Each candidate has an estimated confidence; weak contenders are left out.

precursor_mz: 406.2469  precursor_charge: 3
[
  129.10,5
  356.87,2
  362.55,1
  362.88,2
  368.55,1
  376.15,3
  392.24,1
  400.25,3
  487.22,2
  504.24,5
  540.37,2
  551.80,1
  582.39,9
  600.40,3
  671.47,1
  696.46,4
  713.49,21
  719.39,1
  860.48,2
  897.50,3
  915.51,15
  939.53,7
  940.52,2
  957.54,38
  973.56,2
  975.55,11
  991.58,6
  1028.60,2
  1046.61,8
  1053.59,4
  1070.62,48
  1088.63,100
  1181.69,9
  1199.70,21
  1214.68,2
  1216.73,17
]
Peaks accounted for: internal-PYD at 376.15; precursor-H2O^3+ at 400.25; b4-NH3 at 487.22; b4 at 504.24; y4-H2O at 582.39; y4 at 600.40; y5-NH3 at 696.46; y5 at 713.49; y7-H2O at 973.56; y7 at 991.58; y8-H2O at 1070.62; y8 at 1088.63; precursor at 1216.73
Candidate: KPYDLRRRL (near certain)
Chemical formula: C54H93N19O13 | Calculated mass: 1215.7200 Da | Mass error: -0.9 ppm | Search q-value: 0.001

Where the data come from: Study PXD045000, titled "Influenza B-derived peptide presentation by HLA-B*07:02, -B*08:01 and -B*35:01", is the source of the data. Organism of origin: Homo sapiens. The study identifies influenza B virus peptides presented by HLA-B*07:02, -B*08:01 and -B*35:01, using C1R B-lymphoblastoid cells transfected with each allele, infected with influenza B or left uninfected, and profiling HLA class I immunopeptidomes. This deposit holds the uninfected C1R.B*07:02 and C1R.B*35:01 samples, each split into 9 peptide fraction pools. Recorded for this sample: strain: C1R.B*07:02; material: B-lymphoblastoid cells; genotype: transfected with HLA-B*07:02; treatment: uninfected; extract: HLA class I peptides immunopurified with W6/32 antibody; fraction: pool 3. The samples were not digested with a protease. The instrument was Q Exactive.